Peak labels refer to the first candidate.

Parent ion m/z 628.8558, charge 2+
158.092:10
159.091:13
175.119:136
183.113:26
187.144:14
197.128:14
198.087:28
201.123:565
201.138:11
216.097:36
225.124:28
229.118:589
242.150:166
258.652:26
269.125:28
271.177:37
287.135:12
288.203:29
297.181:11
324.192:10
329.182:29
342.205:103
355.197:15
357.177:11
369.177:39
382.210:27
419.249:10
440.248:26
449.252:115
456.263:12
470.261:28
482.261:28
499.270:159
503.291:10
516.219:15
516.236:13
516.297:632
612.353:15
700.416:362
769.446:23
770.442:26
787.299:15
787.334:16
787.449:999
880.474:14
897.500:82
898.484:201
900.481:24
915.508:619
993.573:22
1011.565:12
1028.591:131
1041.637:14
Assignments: {"y1": 175.119, "y2": 288.203, "y4": 516.297, "y6": 700.416, "y7": 787.449, "y8": 915.508, "y9": 1028.591, "b2": 229.118, "b3": 342.205, "b4": 470.261, "y1-NH3": 158.092, "y2-NH3": 271.177, "y4-NH3": 499.270, "y5-NH3": 612.353, "y7-H2O": 769.446, "y8-H2O": 897.500, "y8-NH3": 898.484, "y8-H2O++": 449.252, "y9-NH3": 1011.565, "b3-H2O": 324.192, "a2": 201.123, "internal QS-H2O": 198.087, "internal QS": 216.097, "internal LQ": 242.150, "internal QSA-H2O": 269.125, "internal QSA": 287.135, "internal LQS": 329.182}
Peptide call: DLLQSALPMLR, probability 99%
Cleavages seen: 7 of 10; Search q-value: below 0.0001; From protein: thymidine phosphorylase (B9G79_00445, A0A1Z3N3V4); Position in protein: 408-418; Protein's organism: Bdellovibrio bacteriovorus; Observed mass: 1255.697 Da

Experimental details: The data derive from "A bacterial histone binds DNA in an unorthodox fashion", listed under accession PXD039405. Sample conditions: organism: Bdellovibrio bacteriovorus; material: cells; extract: whole cell extract; method: Q Exactive, HCD, 120 min gradient. Digested with trypsin. Spectra were acquired by HCD fragmentation.